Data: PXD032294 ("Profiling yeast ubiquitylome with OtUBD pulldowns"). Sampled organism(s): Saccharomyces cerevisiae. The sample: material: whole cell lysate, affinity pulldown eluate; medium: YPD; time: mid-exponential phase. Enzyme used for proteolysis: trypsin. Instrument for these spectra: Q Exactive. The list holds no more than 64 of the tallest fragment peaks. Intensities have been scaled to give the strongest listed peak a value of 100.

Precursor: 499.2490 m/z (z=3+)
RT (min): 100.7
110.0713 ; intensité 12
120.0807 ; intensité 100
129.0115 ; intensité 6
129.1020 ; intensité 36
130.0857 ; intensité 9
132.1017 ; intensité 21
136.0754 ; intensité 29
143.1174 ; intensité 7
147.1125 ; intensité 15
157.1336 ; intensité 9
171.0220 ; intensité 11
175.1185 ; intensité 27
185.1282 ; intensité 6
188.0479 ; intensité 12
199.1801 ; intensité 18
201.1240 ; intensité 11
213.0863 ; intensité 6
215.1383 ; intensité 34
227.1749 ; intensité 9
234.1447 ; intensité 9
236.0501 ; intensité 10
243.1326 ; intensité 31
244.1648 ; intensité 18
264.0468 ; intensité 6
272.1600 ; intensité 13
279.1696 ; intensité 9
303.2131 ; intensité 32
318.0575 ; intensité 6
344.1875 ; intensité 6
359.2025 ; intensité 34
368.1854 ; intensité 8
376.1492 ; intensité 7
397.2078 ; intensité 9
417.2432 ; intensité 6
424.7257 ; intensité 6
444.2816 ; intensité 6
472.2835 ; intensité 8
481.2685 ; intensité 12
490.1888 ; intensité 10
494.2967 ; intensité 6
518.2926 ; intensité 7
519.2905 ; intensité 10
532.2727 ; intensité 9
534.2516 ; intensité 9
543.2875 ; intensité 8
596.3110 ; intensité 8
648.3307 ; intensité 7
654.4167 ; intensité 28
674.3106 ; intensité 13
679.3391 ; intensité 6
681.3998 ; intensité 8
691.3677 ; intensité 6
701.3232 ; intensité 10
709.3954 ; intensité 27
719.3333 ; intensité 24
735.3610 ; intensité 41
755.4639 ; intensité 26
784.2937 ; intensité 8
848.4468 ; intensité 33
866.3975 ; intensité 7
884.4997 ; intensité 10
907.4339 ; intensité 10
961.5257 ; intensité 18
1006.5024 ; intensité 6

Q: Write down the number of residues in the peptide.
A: Residues: 13.

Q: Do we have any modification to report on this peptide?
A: Yes, this peptide has methylthio (MMTS) blocking on C2.

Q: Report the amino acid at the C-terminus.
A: That is arginine (R).

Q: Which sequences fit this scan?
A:
1) NC(mmts)SAILLSETDKR (prob. 90%)

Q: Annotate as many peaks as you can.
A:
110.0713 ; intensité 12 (?)
120.0807 ; intensité 100 (?)
129.0115 ; intensité 6 (?)
129.1020 ; intensité 36 (?)
130.0857 ; intensité 9 (?)
132.1017 ; intensité 21 (?)
136.0754 ; intensité 29 (?)
143.1174 ; intensité 7 (?)
147.1125 ; intensité 15 (?)
157.1336 ; intensité 9 (?)
171.0220 ; intensité 11 (?)
175.1185 ; intensité 27 (y1)
185.1282 ; intensité 6 (?)
188.0479 ; intensité 12 (?)
199.1801 ; intensité 18 (?)
201.1240 ; intensité 11 (?)
213.0863 ; intensité 6 (?)
215.1383 ; intensité 34 (?)
227.1749 ; intensité 9 (?)
234.1447 ; intensité 9 (?)
236.0501 ; intensité 10 (a2)
243.1326 ; intensité 31 (?)
244.1648 ; intensité 18 (?)
264.0468 ; intensité 6 (b2)
272.1600 ; intensité 13 (int(SAI))
279.1696 ; intensité 9 (?)
303.2131 ; intensité 32 (y2)
318.0575 ; intensité 6 (?)
344.1875 ; intensité 6 (?)
359.2025 ; intensité 34 (?)
368.1854 ; intensité 8 (y6++)
376.1492 ; intensité 7 (?)
397.2078 ; intensité 9 (?)
417.2432 ; intensité 6 (?)
424.7257 ; intensité 6 (y7++)
444.2816 ; intensité 6 (?)
472.2835 ; intensité 8 (?)
481.2685 ; intensité 12 (y8++)
490.1888 ; intensité 10 (?)
494.2967 ; intensité 6 (?)
518.2926 ; intensité 7 (?)
519.2905 ; intensité 10 (y4)
532.2727 ; intensité 9 (?)
534.2516 ; intensité 9 (?)
543.2875 ; intensité 8 (?)
596.3110 ; intensité 8 (?)
648.3307 ; intensité 7 (y5)
654.4167 ; intensité 28 (?)
674.3106 ; intensité 13 (?)
679.3391 ; intensité 6 (?)
681.3998 ; intensité 8 (?)
691.3677 ; intensité 6 (?)
701.3232 ; intensité 10 (?)
709.3954 ; intensité 27 (?)
719.3333 ; intensité 24 (?)
735.3610 ; intensité 41 (y6)
755.4639 ; intensité 26 (?)
784.2937 ; intensité 8 (?)
848.4468 ; intensité 33 (y7)
866.3975 ; intensité 7 (?)
884.4997 ; intensité 10 (?)
907.4339 ; intensité 10 (?)
961.5257 ; intensité 18 (y8)
1006.5024 ; intensité 6 (?)

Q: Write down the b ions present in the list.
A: b2.

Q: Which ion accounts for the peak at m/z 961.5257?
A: The ion y8 gives the peak at m/z 961.5257; it corresponds to the last 8 residues (LLSETDKR), charge 1+.

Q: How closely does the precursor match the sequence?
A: From the calculated m/z, 499.2463, an error of +5.4 ppm follows.

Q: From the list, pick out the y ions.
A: y1, y2, y4, y5, y6, y7 and y8.